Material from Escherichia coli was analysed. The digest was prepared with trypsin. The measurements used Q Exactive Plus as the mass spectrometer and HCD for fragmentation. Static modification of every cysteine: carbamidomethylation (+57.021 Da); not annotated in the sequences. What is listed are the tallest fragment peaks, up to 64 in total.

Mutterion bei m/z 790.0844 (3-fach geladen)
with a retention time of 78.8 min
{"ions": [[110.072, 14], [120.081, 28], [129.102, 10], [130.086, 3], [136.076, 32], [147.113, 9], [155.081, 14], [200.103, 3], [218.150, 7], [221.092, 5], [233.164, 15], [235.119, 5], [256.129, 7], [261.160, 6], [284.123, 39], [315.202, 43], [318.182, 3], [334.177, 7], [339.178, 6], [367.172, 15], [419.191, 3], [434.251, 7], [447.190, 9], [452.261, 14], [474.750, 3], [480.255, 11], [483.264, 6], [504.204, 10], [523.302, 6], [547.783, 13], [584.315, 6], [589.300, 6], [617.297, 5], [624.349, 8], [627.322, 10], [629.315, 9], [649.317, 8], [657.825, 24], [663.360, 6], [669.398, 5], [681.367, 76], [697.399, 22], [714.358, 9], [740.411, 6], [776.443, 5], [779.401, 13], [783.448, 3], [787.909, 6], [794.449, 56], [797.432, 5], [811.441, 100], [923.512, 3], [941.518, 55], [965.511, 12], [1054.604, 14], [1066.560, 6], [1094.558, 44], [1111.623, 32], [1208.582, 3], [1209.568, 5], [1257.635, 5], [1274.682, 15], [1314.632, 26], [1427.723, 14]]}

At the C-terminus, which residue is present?
It is lysine (K).

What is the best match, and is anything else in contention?
ALRDQLNPGEYGLFLGTAHPAK
Posterior probability: 0.99

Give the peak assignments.
  147.113 y1
  218.150 y2
  315.202 y3
  452.261 y4
  523.302 y5
  624.349 y6
  681.367 y7
  794.449 y8
  941.518 y9
  1054.604 y10
  1111.623 y11
  1274.682 y12
  779.401 y15^2
  584.315 b5
  697.399 b6
  811.441 b7
  965.511 b9
  483.264 b9^2
  1094.558 b10
  547.783 b10^2
  629.315 b11^2
  1314.632 b12
  657.825 b12^2
  1427.723 b13
  787.909 b14^2
  129.102 y1-H2O
  130.086 y1-NH3
  434.251 y4-H2O
  663.360 y7-H2O
  776.443 y8-H2O
  923.512 y9-H2O
  474.750 b9-NH3^2
  649.317 b12-NH3^2
  783.448 a7
  1066.560 a10
  155.081 int PG
  221.092 int YG
  233.164 int LF-CO
  235.119 int HP
  261.160 int LF
  284.123 int PGE
  318.182 int GLF
  334.177 int YGL
  367.172 int GTAH
  447.190 int PGEY
  504.204 int PGEYG
  617.297 int PGEYGL
  110.072 imm. H
  120.081 imm. F
  136.076 imm. Y

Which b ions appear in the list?
b5, b6, b7, b9, b10, b11, b12, b13 and b14.

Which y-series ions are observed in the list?
y1, y2, y3, y4, y5, y6, y7, y8, y9, y10, y11, y12 and y15.

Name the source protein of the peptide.
Threonine synthase (thrC, P00934), residues 360 to 381.